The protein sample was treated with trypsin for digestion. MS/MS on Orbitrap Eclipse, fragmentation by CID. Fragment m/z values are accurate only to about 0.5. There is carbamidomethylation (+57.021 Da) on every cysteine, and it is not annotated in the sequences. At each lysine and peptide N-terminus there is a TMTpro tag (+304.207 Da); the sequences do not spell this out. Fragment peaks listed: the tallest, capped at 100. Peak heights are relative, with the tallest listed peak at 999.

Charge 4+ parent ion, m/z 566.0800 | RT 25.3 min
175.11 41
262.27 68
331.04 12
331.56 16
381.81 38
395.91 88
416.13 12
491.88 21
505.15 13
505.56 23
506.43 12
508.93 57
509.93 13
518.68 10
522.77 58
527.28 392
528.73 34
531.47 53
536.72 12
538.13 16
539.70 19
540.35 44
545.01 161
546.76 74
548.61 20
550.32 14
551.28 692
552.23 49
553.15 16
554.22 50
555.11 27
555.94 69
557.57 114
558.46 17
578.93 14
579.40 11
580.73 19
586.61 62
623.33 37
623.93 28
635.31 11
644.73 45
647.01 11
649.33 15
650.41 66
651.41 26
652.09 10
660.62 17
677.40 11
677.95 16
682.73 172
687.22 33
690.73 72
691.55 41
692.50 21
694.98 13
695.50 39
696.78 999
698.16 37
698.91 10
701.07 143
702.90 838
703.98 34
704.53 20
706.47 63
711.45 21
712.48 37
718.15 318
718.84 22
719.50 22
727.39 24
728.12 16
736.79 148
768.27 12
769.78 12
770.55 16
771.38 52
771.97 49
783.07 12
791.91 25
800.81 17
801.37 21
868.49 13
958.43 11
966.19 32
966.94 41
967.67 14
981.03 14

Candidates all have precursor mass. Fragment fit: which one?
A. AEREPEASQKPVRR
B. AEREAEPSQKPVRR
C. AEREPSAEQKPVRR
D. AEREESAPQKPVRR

Answer: A

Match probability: 0.90
Fragment ions: y1 = 175.11, y4 = 527.28, y10^2 = 736.79, b4^2 = 395.91, b12^2 = 966.19, b13^3 = 696.78